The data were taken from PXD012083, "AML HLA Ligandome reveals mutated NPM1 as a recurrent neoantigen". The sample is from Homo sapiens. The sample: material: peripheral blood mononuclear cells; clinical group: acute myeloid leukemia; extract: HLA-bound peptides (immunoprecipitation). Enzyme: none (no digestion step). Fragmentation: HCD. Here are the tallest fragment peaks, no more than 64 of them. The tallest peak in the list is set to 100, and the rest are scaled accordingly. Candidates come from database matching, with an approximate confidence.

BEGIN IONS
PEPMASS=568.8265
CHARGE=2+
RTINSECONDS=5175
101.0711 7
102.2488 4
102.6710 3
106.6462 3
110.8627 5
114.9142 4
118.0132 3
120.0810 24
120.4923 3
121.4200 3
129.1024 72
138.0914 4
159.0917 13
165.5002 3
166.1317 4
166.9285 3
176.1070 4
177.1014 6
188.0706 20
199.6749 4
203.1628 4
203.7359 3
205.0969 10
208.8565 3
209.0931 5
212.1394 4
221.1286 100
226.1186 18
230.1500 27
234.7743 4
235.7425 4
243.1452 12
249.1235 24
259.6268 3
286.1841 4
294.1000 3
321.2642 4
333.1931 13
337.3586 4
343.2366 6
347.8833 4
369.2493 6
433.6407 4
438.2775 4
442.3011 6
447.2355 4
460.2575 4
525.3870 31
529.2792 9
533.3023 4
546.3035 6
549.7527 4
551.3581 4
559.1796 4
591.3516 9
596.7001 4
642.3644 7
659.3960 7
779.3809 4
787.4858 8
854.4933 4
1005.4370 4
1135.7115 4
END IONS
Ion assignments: 120.08 [F immonium], 159.09 [W immonium], 205.10 [y1], 221.13 [a2], 249.12 [b2], 333.19 [y2], 343.24 [internal-TKI], 442.30 [internal-TKIV], 447.24 [y3], 460.26 [b4-H2O], 529.28 [y4-NH3], 546.30 [y4], 591.35 [b5], 642.36 [y5-NH3], 659.40 [y5], 787.49 [y6]
Call: TFTKIVNKW
Assignment confidence: 0.99
Alternative assignments: none
Molecular formula: C55H85N13O13 | Theoretical neutral mass: 1135.6390 Da | Precursor mass error: -0.5 ppm | Source protein: Pre-mRNA-processing-splicing factor 8 (PRPF8, Q6P2Q9) | Neutral mass: 1135.638 Da | Order not shown by the fragments: T1-F2